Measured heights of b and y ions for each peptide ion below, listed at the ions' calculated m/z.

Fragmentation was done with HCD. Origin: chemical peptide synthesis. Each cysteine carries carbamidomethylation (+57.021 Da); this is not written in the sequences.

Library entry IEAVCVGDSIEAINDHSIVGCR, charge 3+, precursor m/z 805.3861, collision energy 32
175.1190/18.0 (y(1)); 243.1339/100.0 (b(2));
314.1711/100.0 (b(3)); 392.1711/43.0 (y(3));
413.2395/6.0 (b(4)); 491.2395/22.0 (y(4));
529.2458/4.0 (y(9)²⁺); 573.2701/7.0 (b(5));
585.7878/7.0 (y(10)²⁺); 604.3235/8.0 (y(5));
621.3064/16.0 (y(11)²⁺); 685.8277/18.0 (y(12)²⁺);
691.3556/27.0 (y(6)); 742.3698/5.0 (y(13)²⁺);
785.8857/20.0 (y(14)²⁺); 828.4145/46.0 (y(7));
843.3992/8.0 (y(15)²⁺); 871.9100/65.0 (y(16)²⁺);
921.4442/27.0 (y(17)²⁺); 1001.4595/33.0 (y(18)²⁺);
1057.4844/54.0 (y(9)); 1086.5122/7.0 (y(20)²⁺);
1170.5684/22.0 (y(10)); 1241.6056/23.0 (y(11));
1370.6481/32.0 (y(12))

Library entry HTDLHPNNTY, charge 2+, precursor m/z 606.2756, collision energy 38
182.0812/53.0 (y(1)); 239.1139/35.0 (b(2));
283.1288/24.0 (y(2)); 302.6455/11.0 (b(5)²⁺);
354.1408/38.0 (b(3)); 408.1934/29.0 (b(7)²⁺);
465.2148/11.0 (b(8)²⁺); 467.2249/100.0 (b(4));
604.2838/89.0 (b(5)); 608.2675/50.0 (y(5));
815.3795/9.0 (b(7))

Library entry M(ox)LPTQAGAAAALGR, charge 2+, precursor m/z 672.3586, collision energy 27
232.1404/4.0 (y(2)); 261.1267/21.0 (b(2));
345.2245/2.0 (y(3)); 358.1795/2.0 (b(3));
416.2616/4.0 (y(4)); 443.2487/2.0 (y(10)²⁺);
459.2272/1.0 (b(4)); 487.2987/4.0 (y(5));
493.7725/2.0 (y(11)²⁺); 542.2989/100.0 (y(12)²⁺);
558.3358/7.0 (y(6)); 587.2858/2.0 (b(5));
598.8409/2.0 (y(13)²⁺); 629.3729/4.0 (y(7));
658.3229/5.0 (b(6)); 686.3944/24.0 (y(8));
757.4315/20.0 (y(9)); 885.4901/9.0 (y(10));
986.5378/5.0 (y(11)); 1083.5906/55.0 (y(12))

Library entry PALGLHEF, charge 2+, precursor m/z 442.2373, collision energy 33
166.0863/62.0 (y(1)); 169.0972/100.0 (b(2));
282.1812/10.0 (b(3)); 295.1765/44.0 (b(6)²⁺);
339.2027/31.0 (b(4)); 359.6978/20.0 (b(7)²⁺);
432.1878/86.0 (y(3)); 452.2867/27.0 (b(5));
545.2719/8.0 (y(4)); 589.3456/15.0 (b(6));
602.2933/32.0 (y(5)); 715.3774/37.0 (y(6));
718.3882/7.0 (b(7)); 786.4145/59.0 (y(7))

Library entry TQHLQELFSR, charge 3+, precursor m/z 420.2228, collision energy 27
175.1190/10.0 (y(1)); 205.1133/5.0 (y(3)²⁺);
230.1135/2.0 (b(2)); 240.6319/1.0 (b(4)²⁺);
261.6554/3.0 (y(4)²⁺); 262.1510/26.0 (y(2));
304.6612/6.0 (b(5)²⁺); 367.1725/17.0 (b(3));
369.1825/8.0 (b(6)²⁺); 409.2194/100.0 (y(3));
425.7245/1.0 (b(7)²⁺); 480.2565/10.0 (b(4));
515.2775/8.0 (y(8)²⁺); 522.3035/34.0 (y(4));
608.3151/12.0 (b(5)); 651.3461/26.0 (y(5));
737.3577/23.0 (b(6)); 779.4046/5.0 (y(6));
850.4418/2.0 (b(7)); 892.4887/4.0 (y(7))

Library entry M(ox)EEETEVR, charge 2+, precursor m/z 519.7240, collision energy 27
175.1190/15.0 (y(1)); 274.1874/21.0 (y(2));
277.0853/42.0 (b(2)); 403.2299/17.0 (y(3));
406.1279/24.0 (b(3)); 504.2776/40.0 (y(4));
535.1705/9.0 (b(4)); 633.3203/57.0 (y(5));
636.2181/2.0 (b(5)); 762.3629/100.0 (y(6));
765.2607/4.0 (b(6)); 891.4054/25.0 (y(7))